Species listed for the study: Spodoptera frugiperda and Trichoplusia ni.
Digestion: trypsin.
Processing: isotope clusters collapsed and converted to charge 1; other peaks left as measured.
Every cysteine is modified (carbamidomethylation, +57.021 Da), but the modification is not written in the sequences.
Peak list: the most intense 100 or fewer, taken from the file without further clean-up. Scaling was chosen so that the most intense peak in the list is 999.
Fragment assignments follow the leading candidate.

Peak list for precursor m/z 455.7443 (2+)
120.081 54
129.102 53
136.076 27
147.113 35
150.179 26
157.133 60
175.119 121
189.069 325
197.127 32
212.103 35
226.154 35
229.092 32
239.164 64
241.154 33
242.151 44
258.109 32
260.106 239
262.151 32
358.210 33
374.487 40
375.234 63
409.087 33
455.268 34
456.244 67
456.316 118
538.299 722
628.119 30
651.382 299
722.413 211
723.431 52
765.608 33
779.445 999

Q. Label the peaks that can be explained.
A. 136.076 -> imm(Y), 175.119 -> y1, 189.069 -> b2, 242.151 -> internal GAI, 260.106 -> b3, 262.151 -> y2, 358.210 -> y3-NH3, 375.234 -> y3, 538.299 -> y4, 651.382 -> y5, 722.413 -> y6, 779.445 -> y7

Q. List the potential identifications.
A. MGAIYLSR
P(correct): 0.99

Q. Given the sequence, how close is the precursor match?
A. We calculate m/z 455.7444, so the error is -0.2 ppm.

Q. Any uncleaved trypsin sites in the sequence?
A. No site was missed.